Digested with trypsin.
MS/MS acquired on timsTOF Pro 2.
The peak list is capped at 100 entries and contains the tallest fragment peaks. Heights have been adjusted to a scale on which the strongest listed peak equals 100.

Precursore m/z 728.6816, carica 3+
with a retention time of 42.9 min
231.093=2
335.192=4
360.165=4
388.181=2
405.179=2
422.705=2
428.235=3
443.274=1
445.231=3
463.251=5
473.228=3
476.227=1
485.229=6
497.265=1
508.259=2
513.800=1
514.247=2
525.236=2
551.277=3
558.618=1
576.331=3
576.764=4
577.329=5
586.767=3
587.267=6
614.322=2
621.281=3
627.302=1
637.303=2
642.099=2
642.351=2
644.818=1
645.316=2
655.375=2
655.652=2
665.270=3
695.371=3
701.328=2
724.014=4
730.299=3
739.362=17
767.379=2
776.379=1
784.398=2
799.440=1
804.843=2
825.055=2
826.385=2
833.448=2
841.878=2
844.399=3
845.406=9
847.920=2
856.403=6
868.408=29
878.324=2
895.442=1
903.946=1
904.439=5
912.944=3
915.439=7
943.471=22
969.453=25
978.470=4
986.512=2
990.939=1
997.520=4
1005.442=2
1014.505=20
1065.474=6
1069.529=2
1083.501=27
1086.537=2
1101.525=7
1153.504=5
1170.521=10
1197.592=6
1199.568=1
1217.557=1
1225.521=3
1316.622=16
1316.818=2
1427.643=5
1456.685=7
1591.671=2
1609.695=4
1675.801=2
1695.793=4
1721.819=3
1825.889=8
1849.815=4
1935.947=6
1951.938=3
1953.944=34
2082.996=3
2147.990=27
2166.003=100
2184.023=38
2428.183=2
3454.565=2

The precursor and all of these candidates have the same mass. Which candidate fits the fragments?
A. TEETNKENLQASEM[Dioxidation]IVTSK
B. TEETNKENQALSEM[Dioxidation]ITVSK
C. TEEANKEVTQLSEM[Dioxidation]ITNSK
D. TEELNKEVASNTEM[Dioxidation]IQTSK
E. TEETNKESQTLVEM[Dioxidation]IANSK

Choice D (TEELNKEVASNTEM[Dioxidation]IQTSK).

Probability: 0.90
Peaks accounted for:
| m/z | ion |
|---|---|
| 231.093 | b_2 |
| 335.192 | y_3 |
| 405.179 | internal M[Dioxidation]IQ |
| 422.705 | b_7++ |
| 463.251 | y_4 |
| 473.228 | b_4 |
| 476.227 | y_8-H2O++ |
| 485.229 | y_8++ |
| 551.277 | b_10++ |
| 576.331 | y_5 |
| 576.764 | y_10-H2O++ |
| 587.267 | b_5 |
| 621.281 | y_11++ |
| 739.362 | y_6 |
| 804.843 | b_14++ |
| 826.385 | b_7-H2O |
| 844.399 | b_7 |
| 856.403 | y_15++ |
| 868.408 | y_7 |
| 903.946 | y_16-H2O++ |
| 904.439 | y_16-NH3++ |
| 912.944 | y_16++ |
| 943.471 | b_8 |
| 969.453 | y_8 |
| 986.512 | a_9 |
| 1014.505 | b_9 |
| 1065.474 | y_9-H2O |
| 1083.501 | y_9 |
| 1101.525 | b_10 |
| 1153.504 | y_10-NH3 |
| 1170.521 | y_10 |
| 1197.592 | b_11-H2O |
| 1316.622 | b_12 |
| 1427.643 | b_13-H2O |
| 1591.671 | b_14-NH3 |
| 1721.819 | b_15 |
| 1849.815 | b_16 |
| 1935.947 | y_17-H2O |
| 1953.944 | y_17 |
| 2082.996 | y_18 |
| 2184.023 | prec |